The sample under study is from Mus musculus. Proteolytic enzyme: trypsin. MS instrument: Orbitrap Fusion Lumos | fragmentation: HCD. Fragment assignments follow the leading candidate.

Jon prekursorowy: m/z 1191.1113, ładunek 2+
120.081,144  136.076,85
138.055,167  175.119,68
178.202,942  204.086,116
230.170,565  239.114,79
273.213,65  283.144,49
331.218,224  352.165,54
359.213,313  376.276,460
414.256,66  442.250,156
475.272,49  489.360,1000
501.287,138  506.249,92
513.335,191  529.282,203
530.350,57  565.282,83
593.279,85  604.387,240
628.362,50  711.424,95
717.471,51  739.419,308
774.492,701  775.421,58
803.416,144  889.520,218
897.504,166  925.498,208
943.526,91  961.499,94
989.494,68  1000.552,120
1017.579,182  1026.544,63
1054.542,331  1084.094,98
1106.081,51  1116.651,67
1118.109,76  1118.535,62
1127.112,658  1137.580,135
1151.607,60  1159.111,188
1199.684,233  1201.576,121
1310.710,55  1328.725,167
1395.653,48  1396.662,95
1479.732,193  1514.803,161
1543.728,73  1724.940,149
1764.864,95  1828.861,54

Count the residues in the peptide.
16 residues.

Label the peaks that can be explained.
- 376.276: y1
- 489.360: y2
- 604.387: y3
- 717.471: y4
- 774.492: y5
- 889.520: y6
- 1017.579: y7
- 1116.651: y8
- 359.213: b1
- 506.249: b2
- 593.279: b3
- 803.416: b5
- 989.494: b6
- 1118.535: b7
- 1000.552: y7-17
- 1199.684: y9-64
- 1328.725: y10-64
- 1514.803: y11-64
- 1724.940: y13-64
- 442.250: b2-64
- 529.282: b3-64
- 739.419: b5-64
- 925.498: b6-64
- 1054.542: b7-64
- 1201.576: b8-64
- 1543.728: b11-64
- 1828.861: b14-64
- 331.218: a1
- 565.282: a3
- 775.421: a5
- 961.499: a6
- 1159.111: prec-64(2+)
- 230.170: whole tag

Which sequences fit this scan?
[TMT6plex]-EM[Oxidation]SPLWEM[Oxidation]VQDGIDLK[TMT6plex] [0.99]

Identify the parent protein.
Cysteine desulfurase (Nfs1, Q9Z1J3), residues 437 to 452.